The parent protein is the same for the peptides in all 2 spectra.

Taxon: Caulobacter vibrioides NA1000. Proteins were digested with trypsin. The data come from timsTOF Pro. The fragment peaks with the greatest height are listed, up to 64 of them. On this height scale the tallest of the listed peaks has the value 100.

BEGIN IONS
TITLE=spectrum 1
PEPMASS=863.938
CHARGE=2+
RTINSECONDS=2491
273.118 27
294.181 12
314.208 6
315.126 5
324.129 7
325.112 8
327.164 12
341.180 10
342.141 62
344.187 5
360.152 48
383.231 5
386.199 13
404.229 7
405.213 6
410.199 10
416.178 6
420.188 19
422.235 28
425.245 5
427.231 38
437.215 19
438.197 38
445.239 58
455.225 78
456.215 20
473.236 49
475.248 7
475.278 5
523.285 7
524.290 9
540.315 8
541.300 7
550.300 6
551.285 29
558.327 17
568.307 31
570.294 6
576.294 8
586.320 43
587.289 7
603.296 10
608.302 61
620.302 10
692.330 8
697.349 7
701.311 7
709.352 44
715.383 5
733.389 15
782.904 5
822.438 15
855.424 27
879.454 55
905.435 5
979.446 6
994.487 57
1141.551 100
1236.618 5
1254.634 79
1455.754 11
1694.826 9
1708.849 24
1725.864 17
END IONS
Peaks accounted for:
y2+ 294.181
y3+ 422.235
y4+ 551.285
y5+ 608.302
y6+ 709.352
y7+ 822.438
y8+ 879.454
y9+ 994.487
y10+ 1141.551
y11+ 1254.634
b3+ 273.118
b4+ 360.152
b5+ 473.236
b6+ 586.320
b7+ 733.389
b9+ 905.435
y3-H2O+ 404.229
y3-NH3+ 405.213
y6-NH3+ 692.330
y11-H2O+ 1236.618
y14-H2O++ 782.904
b4-H2O+ 342.141
b5-H2O+ 455.225
b5-NH3+ 456.215
b6-H2O+ 568.307
b7-H2O+ 715.383
a5+ 445.239
a6+ 558.327
prec-NH3++ 855.424
internal-SIL 314.208
internal-TGEQ 416.178
Sequences that fit:
1) SGQSILFDGLTGEQFK (confident)

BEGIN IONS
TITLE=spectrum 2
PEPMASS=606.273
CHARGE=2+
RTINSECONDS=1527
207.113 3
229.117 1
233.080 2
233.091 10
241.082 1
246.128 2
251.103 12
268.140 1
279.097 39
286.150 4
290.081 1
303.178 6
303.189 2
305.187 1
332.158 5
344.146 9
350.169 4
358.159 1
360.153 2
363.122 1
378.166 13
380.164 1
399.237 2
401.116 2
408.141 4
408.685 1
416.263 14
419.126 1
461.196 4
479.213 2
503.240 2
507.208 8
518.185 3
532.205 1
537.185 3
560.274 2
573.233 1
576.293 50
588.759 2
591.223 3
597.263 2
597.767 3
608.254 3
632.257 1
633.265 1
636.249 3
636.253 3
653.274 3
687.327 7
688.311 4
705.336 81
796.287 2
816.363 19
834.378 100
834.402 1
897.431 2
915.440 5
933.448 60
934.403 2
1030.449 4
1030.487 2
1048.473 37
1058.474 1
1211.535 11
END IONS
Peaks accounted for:
y2+ 303.178
y3+ 416.263
y4+ 576.293
y5+ 705.336
y6+ 834.378
y7+ 933.448
y8+ 1048.473
b2+ 279.097
b3+ 378.166
b4+ 507.208
b5+ 636.253
b6+ 796.287
y2-NH3+ 286.150
y3-NH3+ 399.237
y5-H2O+ 687.327
y5-NH3+ 688.311
y6-H2O+ 816.363
y6-H2O++ 408.685
y7-H2O+ 915.440
b3-H2O+ 360.153
a2+ 251.103
a3+ 350.169
a4+ 479.213
a5+ 608.254
prec-H2O++ 597.263
prec+ 1211.535
internal-VE 229.117
internal-EC(+57.02) 290.081
internal-DVE 344.146
internal-VEE 358.159
internal-EEC(+57.02)-H2O 401.116
internal-EEC(+57.02) 419.126
internal-EEC(+57.02)I 532.205
prec-H2O++ 13C 597.767
Sequences that fit:
1) YDVEEC(+57.02)IQR (confident)

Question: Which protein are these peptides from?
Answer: DNA-directed RNA polymerase subunit beta (rpoB, B8GZW7).

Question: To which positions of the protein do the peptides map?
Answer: YDVEECIQR (84-92), SGQSILFDGLTGEQFK (1221-1236).

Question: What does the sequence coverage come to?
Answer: Of 1356 residues, they cover 25 (2%).